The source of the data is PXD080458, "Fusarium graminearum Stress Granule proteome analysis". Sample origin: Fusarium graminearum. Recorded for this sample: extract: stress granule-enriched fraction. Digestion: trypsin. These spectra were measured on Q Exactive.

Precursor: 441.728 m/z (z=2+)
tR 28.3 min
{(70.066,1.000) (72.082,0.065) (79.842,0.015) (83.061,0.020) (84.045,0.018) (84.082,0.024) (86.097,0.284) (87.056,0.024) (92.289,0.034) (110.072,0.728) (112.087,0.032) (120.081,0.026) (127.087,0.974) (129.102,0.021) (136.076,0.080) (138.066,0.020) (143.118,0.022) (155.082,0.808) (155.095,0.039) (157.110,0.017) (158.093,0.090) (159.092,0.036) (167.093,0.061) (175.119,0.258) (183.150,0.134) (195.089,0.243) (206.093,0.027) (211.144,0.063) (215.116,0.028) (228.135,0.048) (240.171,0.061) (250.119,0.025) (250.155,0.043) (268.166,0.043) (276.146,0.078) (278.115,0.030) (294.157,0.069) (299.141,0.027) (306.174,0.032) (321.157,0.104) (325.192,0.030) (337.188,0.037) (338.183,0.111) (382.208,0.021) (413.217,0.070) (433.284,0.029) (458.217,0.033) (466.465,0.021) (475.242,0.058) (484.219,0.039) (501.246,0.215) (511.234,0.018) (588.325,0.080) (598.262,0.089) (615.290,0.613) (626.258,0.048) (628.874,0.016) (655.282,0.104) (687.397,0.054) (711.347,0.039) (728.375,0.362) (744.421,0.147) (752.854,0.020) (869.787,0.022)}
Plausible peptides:
1. GPLNYYR [very high, 99%]
Theoretical neutral mass: 881.4396 Da
Share of listed intensity explained: 71%
Cleavages seen: 6 of 6
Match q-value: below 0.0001
Source protein: AB hydrolase-1 domain-containing protein (FUG_LOCUS103955, A0A2H3FI18)
Protein positions: 247-253
Protein's organism: Gibberella zeae
Precursor neutral mass: 881.441 Da
Stretches of unproven order: none
What each peak is:
m/z 70.066: imm P
m/z 127.087: a2
m/z 155.082: b2
m/z 615.290: y4
m/z 728.375: y5
m/z 86.097: imm L/I
m/z 175.119: y1
m/z 501.246: y3
m/z 183.150: int PL-CO
m/z 338.183: y2
m/z 321.157: y2-NH3
m/z 158.093: y1-NH3
m/z 598.262: y4-NH3
m/z 136.076: imm Y
m/z 413.217: y6(2+)
m/z 211.144: int PL
m/z 240.171: a3
m/z 228.135: int LN
m/z 250.155: b3-H2O
m/z 268.166: b3
m/z 484.219: y3-NH3
m/z 711.347: y5-NH3
m/z 112.087: imm R-NH3
m/z 278.115: int NY
m/z 250.119: int NY-CO
m/z 87.056: imm N
m/z 382.208: b4
m/z 157.110: y1-H2O
Likely co-fragmented peptide: HGVIGWGR [z=2] - b2 195.089, b3 294.157, y4 475.242, y5 588.325, y6 687.397, y7 744.421